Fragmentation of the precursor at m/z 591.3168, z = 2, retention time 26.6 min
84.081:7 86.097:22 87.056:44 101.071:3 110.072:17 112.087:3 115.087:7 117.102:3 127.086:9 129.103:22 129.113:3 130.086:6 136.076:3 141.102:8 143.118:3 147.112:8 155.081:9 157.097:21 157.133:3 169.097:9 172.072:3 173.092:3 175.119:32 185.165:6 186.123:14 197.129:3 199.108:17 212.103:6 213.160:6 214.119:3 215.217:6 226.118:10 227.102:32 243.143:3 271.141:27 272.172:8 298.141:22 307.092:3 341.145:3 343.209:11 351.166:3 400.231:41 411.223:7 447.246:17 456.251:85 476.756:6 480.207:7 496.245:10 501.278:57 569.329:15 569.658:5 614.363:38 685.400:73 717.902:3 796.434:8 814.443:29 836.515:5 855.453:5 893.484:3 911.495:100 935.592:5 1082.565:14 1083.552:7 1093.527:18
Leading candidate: VGNPEALTGPAR, very high
Monoisotopic mass: 1180.6200 Da | Explained intensity: 81% | Bonds covered: 10 of 11 | Protein match: AAA+ ATPase domain-containing protein (FRAAL0246, Q0RU21) | Position in protein: 389-400 | Taxon: Frankia alni | Measured neutral mass: 1180.619 Da | Order taken from the database: P10-A11
Peak annotations: 175.119 [y1]; 343.209 [y3]; 400.231 [y4]; 501.278 [y5]; 614.363 [y6]; 685.400 [y7]; 814.443 [y8]; 911.495 [y9]; 456.251 [y9++]; 1082.565 [y11]; 157.097 [b2]; 271.141 [b3]; 796.434 [y8-H2O]; 893.484 [y9-H2O]; 447.246 [y9-H2O++]; 351.166 [b4-NH3]; 480.207 [b5-NH3]; 129.103 [a2]; 243.143 [a3]; 127.086 [int(GP-CO)]; 141.102 [int(PA-CO)]; 155.081 [int(GP)]; 169.097 [int(PA)]; 172.072 [int(GN)]; 199.108 [int(PE-CO)]; 212.103 [int(NP)]; 226.118 [int(GPA)]; 227.102 [int(PE)]; 298.141 [int(PEA)]; 341.145 [int(NPE)]; 411.223 [int(PEAL)]; 86.097 [immonium L/I]; 87.056 [immonium N]; 112.087 [immonium R-NH3]; 129.113 [immonium R]

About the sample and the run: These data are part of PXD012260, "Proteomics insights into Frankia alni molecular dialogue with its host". Sample species: Frankia alni ACN14a. Sample conditions: strain: ACN14a. The digesting enzyme was trypsin. Data were collected on Q Exactive.